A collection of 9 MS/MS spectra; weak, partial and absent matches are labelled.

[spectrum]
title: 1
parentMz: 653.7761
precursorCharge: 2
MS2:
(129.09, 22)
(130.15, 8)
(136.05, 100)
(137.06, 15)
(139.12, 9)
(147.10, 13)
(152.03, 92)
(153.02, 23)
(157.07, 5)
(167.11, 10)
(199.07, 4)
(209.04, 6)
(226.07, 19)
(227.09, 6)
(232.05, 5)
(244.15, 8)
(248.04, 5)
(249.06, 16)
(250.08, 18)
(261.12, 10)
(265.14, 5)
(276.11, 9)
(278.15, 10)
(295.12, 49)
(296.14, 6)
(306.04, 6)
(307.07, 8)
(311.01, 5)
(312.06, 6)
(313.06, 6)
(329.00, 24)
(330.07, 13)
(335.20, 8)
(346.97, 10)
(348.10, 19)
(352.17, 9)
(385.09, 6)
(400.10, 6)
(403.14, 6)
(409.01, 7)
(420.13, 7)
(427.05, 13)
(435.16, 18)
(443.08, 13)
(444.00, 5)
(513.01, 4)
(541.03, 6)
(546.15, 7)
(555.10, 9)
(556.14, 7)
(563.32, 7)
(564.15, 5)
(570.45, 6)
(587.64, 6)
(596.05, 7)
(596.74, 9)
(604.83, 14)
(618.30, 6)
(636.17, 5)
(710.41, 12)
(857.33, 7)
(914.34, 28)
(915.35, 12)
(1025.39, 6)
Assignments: 147.10 = y1 +K; 261.12 = y2 +N; 348.10 = y3 +S; 435.16 = y4 +S; 563.32 = y5 +Q; 710.41 = y6 +F; 857.33 = y7 +F; 914.34 = y8 +G; 265.14 = b2 +S[+79.9663]P; 129.09 = y1-H2O; 244.15 = y2-NH3; 546.15 = y5-NH3; 1025.39 = y9-NH3; 167.11 = b2-H3PO4; 248.04 = b2-NH3; 295.12 = b3-H3PO4; 352.17 = b4-H3PO4; 604.83 = prec-H3PO4++; 915.35 = y8 isotope
Best match: S[+79.9663]PQGFFQSSNK
Conf.: very strong, 99%
Molecular formula: C54H80N15O21P | Explained intensity: 31% | Source protein: Transcriptional repressor NF-X1 (Nfx1, B1AY10) | Protein positions: 81-91 | Order taken from the database: S1-P2

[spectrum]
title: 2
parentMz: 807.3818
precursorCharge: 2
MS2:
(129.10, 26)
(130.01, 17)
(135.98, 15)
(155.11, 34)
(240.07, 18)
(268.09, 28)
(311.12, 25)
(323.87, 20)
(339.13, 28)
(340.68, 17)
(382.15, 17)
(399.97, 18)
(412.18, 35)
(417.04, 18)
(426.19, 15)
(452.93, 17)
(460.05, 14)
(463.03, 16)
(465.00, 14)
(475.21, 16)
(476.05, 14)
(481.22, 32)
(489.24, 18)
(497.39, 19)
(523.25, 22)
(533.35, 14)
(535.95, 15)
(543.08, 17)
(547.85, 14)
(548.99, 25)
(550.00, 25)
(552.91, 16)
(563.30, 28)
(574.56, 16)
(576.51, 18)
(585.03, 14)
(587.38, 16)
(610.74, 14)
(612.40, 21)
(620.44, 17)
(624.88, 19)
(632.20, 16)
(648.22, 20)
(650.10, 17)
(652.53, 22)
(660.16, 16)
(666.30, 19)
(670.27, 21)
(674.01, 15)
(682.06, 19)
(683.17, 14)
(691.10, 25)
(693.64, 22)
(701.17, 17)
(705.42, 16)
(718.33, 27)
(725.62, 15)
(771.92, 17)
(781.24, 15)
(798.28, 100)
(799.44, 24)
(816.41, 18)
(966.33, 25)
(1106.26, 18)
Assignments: 475.21 = y4; 701.17 = y6 +PE; 966.33 = y9 +PAP; 155.11 = b2 +PG; 268.09 = b3 +L; 339.13 = b4 +A; 481.22 = b6 +AA; 648.22 = b7 +S[+79.9663]; 816.41 = b9 +PA; 129.10 = y1-H2O; 718.33 = b9-H3PO4; 240.07 = a3; 311.12 = a4; 382.15 = a5
Best match: PGLAAAS[+79.9663]PAPPEAQEK
Conf.: very strong, 99%
Molecular formula: C67H109N18O26P | Explained intensity: 25% | Source protein: Cytochrome c oxidase copper chaperone (Cox17, P56394) | Protein positions: 2-17 | Order taken from the database: P1-G2, P8-A9, P11-E12, A13-K16

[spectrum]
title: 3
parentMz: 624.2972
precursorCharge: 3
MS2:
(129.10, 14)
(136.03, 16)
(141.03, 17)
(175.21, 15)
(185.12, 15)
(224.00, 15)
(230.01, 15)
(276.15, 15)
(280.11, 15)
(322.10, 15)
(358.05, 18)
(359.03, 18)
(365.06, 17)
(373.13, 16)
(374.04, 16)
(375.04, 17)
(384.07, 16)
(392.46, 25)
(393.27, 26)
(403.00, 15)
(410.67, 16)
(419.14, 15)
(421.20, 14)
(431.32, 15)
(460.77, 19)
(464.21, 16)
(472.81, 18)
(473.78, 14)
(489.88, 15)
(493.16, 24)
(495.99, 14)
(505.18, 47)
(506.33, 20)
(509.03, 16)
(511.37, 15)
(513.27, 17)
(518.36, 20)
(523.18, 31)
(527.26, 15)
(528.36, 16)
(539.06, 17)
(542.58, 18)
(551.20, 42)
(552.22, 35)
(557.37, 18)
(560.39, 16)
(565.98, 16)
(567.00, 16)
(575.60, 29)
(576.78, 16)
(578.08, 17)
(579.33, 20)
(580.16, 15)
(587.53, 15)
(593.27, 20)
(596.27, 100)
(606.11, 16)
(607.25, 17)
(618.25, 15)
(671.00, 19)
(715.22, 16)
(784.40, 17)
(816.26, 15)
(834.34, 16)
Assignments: no ion series assigned
Best match: unassigned

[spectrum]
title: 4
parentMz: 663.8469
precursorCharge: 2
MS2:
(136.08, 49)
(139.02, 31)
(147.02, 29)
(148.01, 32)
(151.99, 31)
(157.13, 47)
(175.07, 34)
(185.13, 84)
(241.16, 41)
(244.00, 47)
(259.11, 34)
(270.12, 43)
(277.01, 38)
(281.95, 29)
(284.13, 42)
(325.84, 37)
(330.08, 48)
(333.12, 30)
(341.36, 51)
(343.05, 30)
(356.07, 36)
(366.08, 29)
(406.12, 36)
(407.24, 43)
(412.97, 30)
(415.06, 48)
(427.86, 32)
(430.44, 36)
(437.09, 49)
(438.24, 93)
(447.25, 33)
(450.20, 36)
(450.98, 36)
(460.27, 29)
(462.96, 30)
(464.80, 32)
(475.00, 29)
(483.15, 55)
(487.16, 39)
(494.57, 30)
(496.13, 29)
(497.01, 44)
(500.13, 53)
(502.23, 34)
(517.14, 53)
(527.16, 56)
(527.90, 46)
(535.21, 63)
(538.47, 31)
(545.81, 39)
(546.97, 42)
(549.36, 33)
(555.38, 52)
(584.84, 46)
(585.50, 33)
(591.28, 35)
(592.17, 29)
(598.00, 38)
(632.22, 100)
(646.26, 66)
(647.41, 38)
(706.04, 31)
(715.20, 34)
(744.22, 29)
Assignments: 147.02 = y1 +K; 244.00 = y2 +P; 438.24 = y4 +PP; 535.21 = y5 +P; 632.22 = y6 +P; 270.12 = b3 +LVG; 185.13 = a2; 341.36 = y3 or b4
Best match: LVGATAT[+79.9663]PPPPPK selected as M+1
Conf.: moderate, 80%
Other candidates: LVGAT[+79.9663]ATPPPPPK selected as M+1 (very weak, 20%)
Source protein: UAP56-interacting factor (Fyttd1, Q91Z49) | Protein positions: 8-20

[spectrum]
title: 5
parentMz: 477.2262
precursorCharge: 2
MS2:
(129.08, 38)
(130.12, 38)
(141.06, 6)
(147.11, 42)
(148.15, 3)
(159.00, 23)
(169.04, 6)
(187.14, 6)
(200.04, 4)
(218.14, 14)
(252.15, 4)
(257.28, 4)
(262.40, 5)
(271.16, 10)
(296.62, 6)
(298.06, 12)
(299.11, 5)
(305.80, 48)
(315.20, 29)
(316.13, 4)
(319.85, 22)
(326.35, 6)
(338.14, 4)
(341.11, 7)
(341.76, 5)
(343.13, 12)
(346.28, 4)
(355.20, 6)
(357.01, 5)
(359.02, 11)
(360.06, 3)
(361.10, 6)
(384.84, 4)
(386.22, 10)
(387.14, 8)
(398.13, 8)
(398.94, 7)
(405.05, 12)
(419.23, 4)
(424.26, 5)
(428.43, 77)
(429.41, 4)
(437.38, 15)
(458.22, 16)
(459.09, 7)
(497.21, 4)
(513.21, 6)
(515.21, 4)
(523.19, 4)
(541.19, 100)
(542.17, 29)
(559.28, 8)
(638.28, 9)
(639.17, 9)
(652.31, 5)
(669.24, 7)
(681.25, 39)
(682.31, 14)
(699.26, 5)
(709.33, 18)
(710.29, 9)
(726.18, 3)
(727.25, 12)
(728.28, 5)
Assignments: 147.11 = y1 +K; 218.14 = y2 +A; 187.14 = b2 +SV; 343.13 = b3 +R; 458.22 = b4 +D; 639.17 = b5 +T[+79.9663]; 129.08 = y1-H2O; 130.12 = y1-NH3; 398.13 = y4-H3PO4; 513.21 = y5-H3PO4; 169.04 = b2-H2O; 541.19 = b5-H3PO4; 271.16 = b5-H3PO4++; 638.28 = b6-H3PO4; 319.85 = b6-H3PO4++; 709.33 = b7-H3PO4; 355.20 = b7-H3PO4++; 159.00 = a2; 315.20 = y3 or a3; 428.43 = prec-H3PO4++; 542.17 = b5-H3PO4 isotope; 710.29 = b7-H3PO4 isotope
Best match: SVRDT[+79.9663]PAK
Conf.: very strong, 99%
Molecular formula: C36H65N12O16P | Explained intensity: 61% | Source protein: Nucleophosmin (Npm1, Q61937) | Protein positions: 194-201 | Order taken from the database: S1-V2

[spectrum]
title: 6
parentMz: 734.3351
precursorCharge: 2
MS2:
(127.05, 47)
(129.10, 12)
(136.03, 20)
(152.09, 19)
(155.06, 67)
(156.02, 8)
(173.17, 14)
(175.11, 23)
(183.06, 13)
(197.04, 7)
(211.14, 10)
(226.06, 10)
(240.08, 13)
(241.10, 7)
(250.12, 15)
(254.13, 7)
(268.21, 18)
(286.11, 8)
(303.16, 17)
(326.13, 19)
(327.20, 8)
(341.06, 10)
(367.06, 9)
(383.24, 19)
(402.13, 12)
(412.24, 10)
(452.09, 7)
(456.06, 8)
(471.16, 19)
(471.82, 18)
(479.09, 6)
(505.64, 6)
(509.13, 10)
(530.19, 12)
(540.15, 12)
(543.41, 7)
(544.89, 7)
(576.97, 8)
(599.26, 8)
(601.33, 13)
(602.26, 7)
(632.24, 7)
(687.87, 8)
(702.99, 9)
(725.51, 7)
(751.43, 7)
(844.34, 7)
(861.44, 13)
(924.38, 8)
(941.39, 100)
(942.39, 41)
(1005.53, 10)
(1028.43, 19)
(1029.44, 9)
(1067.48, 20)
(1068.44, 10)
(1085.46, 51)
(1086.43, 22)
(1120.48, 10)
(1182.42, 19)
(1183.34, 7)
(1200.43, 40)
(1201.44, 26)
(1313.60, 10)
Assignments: 175.11 = y1 +R; 303.16 = y2 +Q; 402.13 = y3 +V; 530.19 = y4 +Q; 601.33 = y5 +A; 844.34 = y6 +Y[+79.9663]; 941.39 = y7 +P; 471.16 = y7++; 1028.43 = y8 +S; 1085.46 = y9 +G; 543.41 = y9++; 1200.43 = y10 +D; 1313.60 = y11 +L; 155.06 = b2 +GP; 268.21 = b3 +L; 383.24 = b4 +D; 286.11 = y2-NH3; 924.38 = y7-NH3; 505.64 = y8-H2O++; 1067.48 = y9-H2O; 1182.42 = y10-H2O; 250.12 = b3-H2O; 509.13 = b6-H2O; 127.05 = a2; 240.08 = a3; 412.24 = a5; 725.51 = prec-H2O++; 942.39 = y7 isotope; 1029.44 = y8 isotope; 1086.43 = y9 isotope; 1183.34 = y10-H2O isotope; 1201.44 = y10 isotope
Best match: GPLDGSPY[+79.9663]AQVQR
Conf.: very strong, 99%
Molecular formula: C60H95N18O23P | Explained intensity: 68% | Source protein: Tensin-2 (Tns2, Q8CGB6) | Protein positions: 476-488 | Order taken from the database: G1-P2

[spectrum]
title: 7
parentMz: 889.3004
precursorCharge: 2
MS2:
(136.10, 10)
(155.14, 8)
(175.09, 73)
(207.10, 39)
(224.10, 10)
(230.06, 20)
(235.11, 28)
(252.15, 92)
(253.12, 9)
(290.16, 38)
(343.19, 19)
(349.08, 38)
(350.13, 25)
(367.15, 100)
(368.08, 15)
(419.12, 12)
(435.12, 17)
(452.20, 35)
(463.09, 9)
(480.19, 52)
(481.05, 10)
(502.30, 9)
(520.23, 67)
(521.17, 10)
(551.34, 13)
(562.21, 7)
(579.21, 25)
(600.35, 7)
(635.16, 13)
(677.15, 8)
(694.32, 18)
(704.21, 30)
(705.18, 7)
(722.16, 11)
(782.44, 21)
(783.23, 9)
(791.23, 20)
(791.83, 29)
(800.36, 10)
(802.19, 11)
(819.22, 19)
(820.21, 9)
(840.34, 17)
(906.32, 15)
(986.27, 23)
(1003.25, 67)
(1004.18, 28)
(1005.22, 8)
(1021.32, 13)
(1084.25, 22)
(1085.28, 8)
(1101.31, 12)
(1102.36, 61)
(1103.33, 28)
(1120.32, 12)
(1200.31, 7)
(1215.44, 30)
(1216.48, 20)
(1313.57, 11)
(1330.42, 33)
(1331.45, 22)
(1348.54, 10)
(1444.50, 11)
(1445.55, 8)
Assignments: 175.09 = y1 +R; 290.16 = y2 +D; 419.12 = y3 +E; 520.23 = y4 +T; 635.16 = y5 +D; 802.19 = y6 +S[+79.9663]; 1084.25 = y8 +S[+79.9663]D; 600.35 = y9++ +D; 252.15 = b2 +HN; 367.15 = b3 +D; 480.19 = b4 +I; 579.21 = b5 +V; 694.32 = b6 +D; 502.30 = y4-H2O; 704.21 = y6-H3PO4; 819.22 = y7-H3PO4; 986.27 = y8-H3PO4; 1101.31 = y9-H3PO4; 1200.31 = y10-H3PO4; 1313.57 = y11-H3PO4; 235.11 = b2-NH3; 349.08 = b3-H2O; 463.09 = b4-NH3; 562.21 = b5-NH3; 224.10 = a2; 452.20 = a4; 551.34 = a5 or y9-H3PO4++; 840.34 = prec-H3PO4++; 368.08 = b3 isotope; 481.05 = b4 isotope; 521.17 = y4 isotope; 705.18 = y6-H3PO4 isotope; 820.21 = y7-H3PO4 isotope; 1085.28 = y8 isotope
Best match: HNDIVDS[+79.9663]DS[+79.9663]DTEDR
Conf.: very strong, 98%
Molecular formula: C62H98N20O37P2 | Explained intensity: 58% | Source protein: Nucleolar protein 14 (Nop14, Q8R3N1) | Protein positions: 140-153 | Order taken from the database: H1-N2, S7-D8

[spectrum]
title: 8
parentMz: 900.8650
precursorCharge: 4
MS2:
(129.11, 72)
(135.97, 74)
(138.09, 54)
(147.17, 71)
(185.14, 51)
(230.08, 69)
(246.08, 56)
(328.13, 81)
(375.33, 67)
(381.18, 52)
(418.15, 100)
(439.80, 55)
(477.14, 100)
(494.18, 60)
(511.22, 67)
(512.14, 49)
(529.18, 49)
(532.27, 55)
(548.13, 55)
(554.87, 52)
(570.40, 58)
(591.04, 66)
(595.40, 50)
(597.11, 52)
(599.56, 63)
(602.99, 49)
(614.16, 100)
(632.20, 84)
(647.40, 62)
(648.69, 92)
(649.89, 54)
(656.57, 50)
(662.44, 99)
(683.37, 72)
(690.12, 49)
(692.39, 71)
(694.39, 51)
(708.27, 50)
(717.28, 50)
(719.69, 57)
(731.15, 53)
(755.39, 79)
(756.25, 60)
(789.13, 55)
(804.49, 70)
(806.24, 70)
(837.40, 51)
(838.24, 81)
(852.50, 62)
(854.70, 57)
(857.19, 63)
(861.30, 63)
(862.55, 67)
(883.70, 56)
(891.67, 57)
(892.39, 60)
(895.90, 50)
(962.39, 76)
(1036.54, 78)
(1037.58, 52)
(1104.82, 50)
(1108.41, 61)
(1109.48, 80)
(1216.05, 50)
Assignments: no ion series assigned
Best match: unknown

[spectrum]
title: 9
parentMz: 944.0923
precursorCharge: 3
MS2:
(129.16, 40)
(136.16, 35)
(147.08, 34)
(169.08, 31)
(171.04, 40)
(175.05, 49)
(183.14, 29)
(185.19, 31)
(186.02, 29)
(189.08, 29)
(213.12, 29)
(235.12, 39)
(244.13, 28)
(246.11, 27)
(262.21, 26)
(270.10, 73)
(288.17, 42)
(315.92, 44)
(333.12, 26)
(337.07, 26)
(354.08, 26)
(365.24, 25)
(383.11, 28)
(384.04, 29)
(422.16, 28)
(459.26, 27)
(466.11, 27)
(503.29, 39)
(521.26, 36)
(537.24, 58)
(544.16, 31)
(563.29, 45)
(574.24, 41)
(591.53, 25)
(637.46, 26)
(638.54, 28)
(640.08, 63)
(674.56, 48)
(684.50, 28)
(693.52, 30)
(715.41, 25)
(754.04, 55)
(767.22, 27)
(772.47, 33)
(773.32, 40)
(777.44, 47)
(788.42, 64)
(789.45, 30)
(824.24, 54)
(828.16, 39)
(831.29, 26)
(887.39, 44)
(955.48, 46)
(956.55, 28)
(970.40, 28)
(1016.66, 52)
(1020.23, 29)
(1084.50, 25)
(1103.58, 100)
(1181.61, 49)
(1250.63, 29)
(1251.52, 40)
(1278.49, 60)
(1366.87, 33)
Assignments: 175.05 = y1 +R; 246.11 = y2 +A; 383.11 = y3 +H; 537.24 = y5 +PG; 767.22 = y7 +TE; 955.48 = y9 +GM; 1084.50 = y10 +E; 1181.61 = y11 +P; 591.53 = y11++; 1278.49 = y12 +P; 640.08 = y12++; 773.32 = y14++ +VS[+79.9663]; 189.08 = b2 +TS; 288.17 = b3 +V; 693.52 = b14++; 365.24 = y3-H2O; 422.16 = y4-H2O; 171.04 = b2-H2O; 270.10 = b3-H2O; 684.50 = b14-H2O++; 956.55 = y9 isotope
Best match: TSVLGSSEDAIEPVS[+79.9663]PPEGMTEPGHAR
Conf.: strong, 85%
Other candidates: TSVLGS[+79.9663]SEDAIEPVSPPEGMTEPGHAR (very weak, 10%)
Molecular formula: C115H185N32O47PS | Explained intensity: 34% | Source protein: Nuclear receptor corepressor 2 (Ncor2, Q9WU42) | Protein positions: 2167-2193 | Order taken from the database: T1-S2, L4-P13, G19-M20, T21-E22, P23-G24

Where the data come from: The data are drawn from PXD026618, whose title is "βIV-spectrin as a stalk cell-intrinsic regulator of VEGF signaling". In terms of species, the sample is from Mus musculus. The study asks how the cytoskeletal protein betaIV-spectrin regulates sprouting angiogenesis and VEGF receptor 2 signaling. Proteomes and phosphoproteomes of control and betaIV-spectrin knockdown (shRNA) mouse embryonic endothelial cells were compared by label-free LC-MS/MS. The mass spectrometer used for acquisition was Orbitrap Fusion Lumos. Fragment masses are of low resolution, good to about 0.5 m/z.